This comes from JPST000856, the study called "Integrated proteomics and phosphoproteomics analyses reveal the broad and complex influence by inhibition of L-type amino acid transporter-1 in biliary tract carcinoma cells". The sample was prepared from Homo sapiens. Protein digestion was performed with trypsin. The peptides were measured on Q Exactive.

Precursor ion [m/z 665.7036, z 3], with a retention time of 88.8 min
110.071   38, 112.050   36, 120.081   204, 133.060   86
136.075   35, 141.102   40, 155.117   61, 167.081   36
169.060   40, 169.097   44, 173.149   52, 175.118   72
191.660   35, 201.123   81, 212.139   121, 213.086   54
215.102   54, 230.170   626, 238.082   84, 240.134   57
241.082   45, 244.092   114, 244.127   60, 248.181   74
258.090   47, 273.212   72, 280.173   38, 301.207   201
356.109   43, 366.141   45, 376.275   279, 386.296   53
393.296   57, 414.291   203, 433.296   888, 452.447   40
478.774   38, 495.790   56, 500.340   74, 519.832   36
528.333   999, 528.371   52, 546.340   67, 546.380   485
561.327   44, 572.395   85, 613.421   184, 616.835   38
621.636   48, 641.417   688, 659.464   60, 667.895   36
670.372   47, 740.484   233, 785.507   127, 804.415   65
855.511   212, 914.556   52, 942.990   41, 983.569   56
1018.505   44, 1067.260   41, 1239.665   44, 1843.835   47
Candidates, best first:
- (tmt)-ALNIVDQEGS(ph)LLGK(tmt) - 99%
Theoretical neutral mass: 1994.0855 Da
Precursor mass error: +1.7 ppm
Share of listed intensity explained: 70%
Protein: SURP and G-patch domain-containing protein 2 (SUGP2, Q8IX01)
Position in protein: 215-228
Protein's organism: Homo sapiens
Precursor neutral mass: 1994.089 Da
Labelled peaks: {"internal VD": 215.102, "whole tag": 230.170, "internal DQ": 244.092, "a1": 273.212, "b1": 301.207, "y1": 376.275, "a2": 386.296, "b2": 414.291, "y2": 433.296, "a3": 500.340, "b3": 528.333, "y3-H2O": 528.371, "y3": 546.380, "a4": 613.421, "b4": 641.417, "y4": 659.464, "b5": 740.484, "y6-H3PO4": 785.507, "b6": 855.511, "y7-H3PO4": 914.556, "b7": 983.569}